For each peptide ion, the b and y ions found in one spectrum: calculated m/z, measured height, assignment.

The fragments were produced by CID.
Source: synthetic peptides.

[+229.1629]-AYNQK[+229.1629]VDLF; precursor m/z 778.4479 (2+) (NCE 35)
- 301.207 | 2 = b1+
- 464.271 | 1 = b2+
- 532.319 | 6 = b5++
- 578.314 | 1 = b3+
- 581.853 | 6 = b6++
- 639.366 | 100 = b7++
- 695.908 | 15 = b8++
- 706.372 | 1 = b4+
- 850.524 | 1 = y5+
- 978.582 | 1 = y6+
- 1092.625 | 2 = y7+
- 1255.688 | 3 = y8+

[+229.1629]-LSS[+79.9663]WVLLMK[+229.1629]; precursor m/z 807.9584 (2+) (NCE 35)
- 343.254 | 26 = b1+
- 376.276 | 35 = y1+
- 416.780 | 5 = y5++
- 430.286 | 17 = b2+
- 507.316 | 53 = y2+
- 597.285 | 2 = b3+
- 620.400 | 54 = y3+
- 733.484 | 75 = y4+
- 783.364 | 3 = b4+
- 832.553 | 32 = y5+
- 882.432 | 45 = b5+
- 995.516 | 32 = b6+
- 1018.632 | 100 = y6+
- 1108.600 | 27 = b7+
- 1185.630 | 6 = y7+
- 1239.641 | 20 = b8+
- 1272.662 | 7 = y8+

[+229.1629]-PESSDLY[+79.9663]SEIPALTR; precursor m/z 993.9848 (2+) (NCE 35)
- 389.251 | 5 = y3+
- 400.237 | 2 = y7++
- 443.753 | 2 = y8++
- 456.266 | 30 = b2+
- 460.288 | 3 = y4+
- 543.298 | 13 = b3+
- 557.341 | 100 = y5+
- 621.810 | 3 = y10++
- 630.330 | 10 = b4+
- 670.425 | 47 = y6+
- 722.840 | 1 = y12++
- 745.357 | 89 = b5+
- 766.356 | 5 = y13++
- 799.467 | 6 = y7+
- 830.877 | 2 = y14++
- 858.441 | 21 = b6+
- 886.499 | 30 = y8+
- 1101.470 | 18 = b7+
- 1129.529 | 12 = y9+
- 1188.502 | 4 = b8+
- 1242.613 | 70 = y10+
- 1317.545 | 41 = b9+
- 1357.640 | 17 = y11+
- 1430.629 | 92 = b10+
- 1444.672 | 14 = y12+
- 1527.682 | 2 = b11+
- 1531.704 | 20 = y13+
- 1598.719 | 6 = b12+
- 1660.747 | 1 = y14+
- 1711.803 | 4 = b13+
- 1812.851 | 8 = b14+

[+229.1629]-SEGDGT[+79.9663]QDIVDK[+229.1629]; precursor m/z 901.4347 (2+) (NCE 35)
- 317.202 | 5 = b1+
- 376.276 | 76 = y1+
- 446.245 | 19 = b2+
- 473.774 | 3 = y6++
- 491.303 | 19 = y2+
- 503.266 | 4 = b3+
- 590.371 | 20 = y3+
- 618.293 | 100 = b4+
- 675.315 | 6 = b5+
- 703.455 | 59 = y4+
- 818.482 | 19 = y5+
- 856.329 | 5 = b6+
- 946.541 | 50 = y6+
- 984.387 | 2 = b7+
- 1099.414 | 34 = b8+
- 1127.555 | 1 = y7+
- 1184.576 | 38 = y8+
- 1212.498 | 12 = b9+
- 1299.603 | 2 = y9+
- 1311.567 | 13 = b10+
- 1356.625 | 9 = y10+
- 1426.594 | 36 = b11+
- 1485.667 | 1 = y11+

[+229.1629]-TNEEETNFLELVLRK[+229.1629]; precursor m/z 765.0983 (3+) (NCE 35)
- 323.234 | 2 = y3++
- 331.218 | 15 = b1+
- 372.768 | 5 = y4++
- 376.276 | 48 = y1+
- 429.310 | 100 = y5++
- 445.261 | 13 = b2+
- 493.832 | 4 = y6++
- 532.377 | 9 = y2+
- 550.374 | 8 = y7++
- 574.303 | 39 = b3+
- 623.908 | 11 = y8++
- 645.461 | 19 = y3+
- 680.929 | 10 = y9++
- 703.346 | 42 = b4+
- 731.453 | 73 = y10++
- 744.529 | 20 = y4+
- 795.974 | 26 = y11++
- 832.389 | 45 = b5+
- 857.613 | 18 = y5+
- 860.496 | 33 = y12++
- 925.017 | 25 = y13++
- 933.436 | 14 = b6+
- 959.510 | 49 = b14++
- 982.039 | 71 = y14++
- 986.656 | 19 = y6+
- 1047.479 | 46 = b7+
- 1099.740 | 13 = y7+
- 1194.548 | 24 = b8+
- 1246.808 | 5 = y8+
- 1307.632 | 8 = b9+
- 1360.851 | 4 = y9+
- 1436.674 | 27 = b10+
- 1461.899 | 4 = y10+
- 1549.758 | 4 = b11+
- 1590.942 | 3 = y11+
- 1648.827 | 3 = b12+
- 1719.984 | 1 = y12+
- 1761.911 | 3 = b13+

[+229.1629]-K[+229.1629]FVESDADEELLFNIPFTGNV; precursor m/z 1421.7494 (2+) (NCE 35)
- 587.428 | 5 = b1+
- 634.320 | 80 = y6+
- 734.497 | 3 = b2+
- 747.404 | 12 = y7+
- 804.911 | 37 = b10++
- 833.565 | 6 = b3+
- 861.446 | 53 = y8+
- 917.996 | 52 = b12++
- 962.608 | 12 = b4+
- 991.530 | 28 = b13++
- 1008.515 | 6 = y9+
- 1048.551 | 100 = b14++
- 1049.640 | 6 = b5+
- 1105.093 | 58 = b15++
- 1121.599 | 4 = y10+
- 1153.620 | 2 = b16++
- 1164.667 | 35 = b6+
- 1227.154 | 5 = b17++
- 1234.683 | 4 = y11+
- 1235.704 | 9 = b7+
- 1277.678 | 3 = b18++
- 1306.188 | 3 = b19++
- 1350.731 | 38 = b8+
- 1363.210 | 5 = b20++
- 1363.726 | 10 = y12+
- 1479.773 | 9 = b9+
- 1492.768 | 1 = y13+
- 1607.795 | 2 = y14+
- 1608.816 | 23 = b10+
- 1678.832 | 2 = y15+
- 1721.900 | 27 = b11+
- 1834.984 | 49 = b12+
- 1982.052 | 30 = b13+

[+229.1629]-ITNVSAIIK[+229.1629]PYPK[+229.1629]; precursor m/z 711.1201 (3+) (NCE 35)
- 343.254 | 11 = b1+
- 376.276 | 7 = y1+
- 444.302 | 4 = b2+
- 473.328 | 76 = y2+
- 545.855 | 37 = y5++
- 558.345 | 13 = b3+
- 602.397 | 24 = y6++
- 636.392 | 6 = y3+
- 657.413 | 14 = b4+
- 658.939 | 13 = y7++
- 694.458 | 3 = y8++
- 699.958 | 44 = b9++
- 733.445 | 100 = y4+
- 737.974 | 13 = y9++
- 744.445 | 9 = b5+
- 748.484 | 2 = b10++
- 787.508 | 6 = y10++
- 815.482 | 28 = b6+
- 830.016 | 18 = b11++
- 844.529 | 7 = y11++
- 878.542 | 1 = b12++
- 895.053 | 22 = y12++
- 928.567 | 28 = b7+
- 1041.651 | 19 = b8+
- 1090.703 | 14 = y5+
- 1203.786 | 5 = y6+
- 1316.871 | 3 = y7+
- 1398.908 | 3 = b9+
- 1474.940 | 1 = y9+

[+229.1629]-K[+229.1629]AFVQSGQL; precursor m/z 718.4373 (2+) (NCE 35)
- 452.805 | 7 = b4++
- 516.834 | 32 = b5++
- 532.273 | 2 = y5+
- 560.350 | 21 = b6++
- 587.428 | 6 = b1+
- 588.861 | 22 = b7++
- 631.341 | 1 = y6+
- 652.890 | 100 = b8++
- 658.465 | 3 = b2+
- 778.409 | 1 = y7+
- 805.534 | 8 = b3+
- 904.602 | 13 = b4+
- 1032.661 | 10 = b5+
- 1119.693 | 2 = b6+
- 1176.714 | 4 = b7+